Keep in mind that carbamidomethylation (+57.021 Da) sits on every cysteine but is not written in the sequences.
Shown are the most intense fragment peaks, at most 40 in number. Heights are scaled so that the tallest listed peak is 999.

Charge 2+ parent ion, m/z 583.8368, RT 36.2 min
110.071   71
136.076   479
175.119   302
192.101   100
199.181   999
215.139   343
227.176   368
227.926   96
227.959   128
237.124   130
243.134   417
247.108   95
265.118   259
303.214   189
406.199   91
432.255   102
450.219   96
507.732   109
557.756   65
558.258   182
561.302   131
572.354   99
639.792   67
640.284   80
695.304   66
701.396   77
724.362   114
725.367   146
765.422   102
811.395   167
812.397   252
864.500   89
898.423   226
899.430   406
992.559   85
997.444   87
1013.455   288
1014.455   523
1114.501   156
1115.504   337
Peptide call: (-17.03)-QVRVEGLVQR
Estimated probability: 90%
Calculated monoisotopic mass: 1165.6568 Da
Precursor error: +2.0 ppm
Share of listed intensity explained: 9%
Bonds covered: 5 of 9
Precursor neutral mass: 1165.659 Da
Order taken from the database: Q1-V4, G6-L7
Labelled peaks: 175.119 = y1, 572.354 = y5, 701.396 = y6, 765.422 = b7, 864.500 = b8, 992.559 = b9
Likely also present: LLLEYTDSSYEEKR (3+, m/z 582.63): 227.176 = b2, 303.214 = y2, 432.255 = y3, 561.302 = y4, 724.362 = y5, 811.395 = y6, 1013.455 = y8, 1114.501 = y9

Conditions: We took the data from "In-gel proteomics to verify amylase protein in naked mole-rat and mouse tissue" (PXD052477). The study's record names Mus musculus and Heterocephalus glaber. Recorded for this sample: extract: in-gel tryptic digest. Protein digestion was performed with trypsin. The peptide ions were fragmented by HCD; the mass spectrometer was Orbitrap Exploris 480.